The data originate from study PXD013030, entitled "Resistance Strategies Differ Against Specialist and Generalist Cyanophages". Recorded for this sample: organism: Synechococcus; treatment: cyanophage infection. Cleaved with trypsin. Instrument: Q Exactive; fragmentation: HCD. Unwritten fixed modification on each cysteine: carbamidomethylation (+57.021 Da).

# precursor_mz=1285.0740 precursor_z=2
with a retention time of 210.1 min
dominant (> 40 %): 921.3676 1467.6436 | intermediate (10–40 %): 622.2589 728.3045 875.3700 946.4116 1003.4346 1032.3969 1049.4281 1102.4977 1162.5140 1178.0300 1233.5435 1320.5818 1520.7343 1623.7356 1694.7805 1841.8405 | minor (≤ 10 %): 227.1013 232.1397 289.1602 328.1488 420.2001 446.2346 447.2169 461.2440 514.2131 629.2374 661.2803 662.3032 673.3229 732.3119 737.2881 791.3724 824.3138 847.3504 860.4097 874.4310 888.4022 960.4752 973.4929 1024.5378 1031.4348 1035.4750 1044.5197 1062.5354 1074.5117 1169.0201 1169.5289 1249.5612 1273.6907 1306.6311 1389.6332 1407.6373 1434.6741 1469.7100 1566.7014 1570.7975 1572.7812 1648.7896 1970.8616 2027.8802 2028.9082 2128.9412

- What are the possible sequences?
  {"VDPETGEFAGVFSAIQPSDSDMGGR": 0.99}

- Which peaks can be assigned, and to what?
  232.1397 [y2] | 289.1602 [y3] | 420.2001 [y4] | 622.2589 [y6] | 737.2881 [y7] | 824.3138 [y8] | 921.3676 [y9] | 1049.4281 [y10] | 1162.5140 [y11] | 1233.5435 [y12] | 1320.5818 [y13] | 1467.6436 [y14] | 1566.7014 [y15] | 1623.7356 [y16] | 1694.7805 [y17] | 1841.8405 [y18] | 1970.8616 [y19] | 2027.8802 [y20] | 2128.9412 [y21] | 1178.0300 [y23++] | 728.3045 [b7] | 875.3700 [b8] | 946.4116 [b9] | 1003.4346 [b10] | 1102.4977 [b11] | 1249.5612 [b12] | 1407.6373 [b14] | 1520.7343 [b15] | 1648.7896 [b16] | 1032.3969 [y10-NH3] | 1169.0201 [y23-H2O++] | 1169.5289 [y23-NH3++] | 1389.6332 [b14-H2O] | 1074.5117 [a11] | 227.1013 [int. PE] | 328.1488 [int. PET] | 514.2131 [int. PETGE] | 661.2803 [int. PETGEF]

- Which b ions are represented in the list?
  b7, b8, b9, b10, b11, b12, b14, b15 and b16.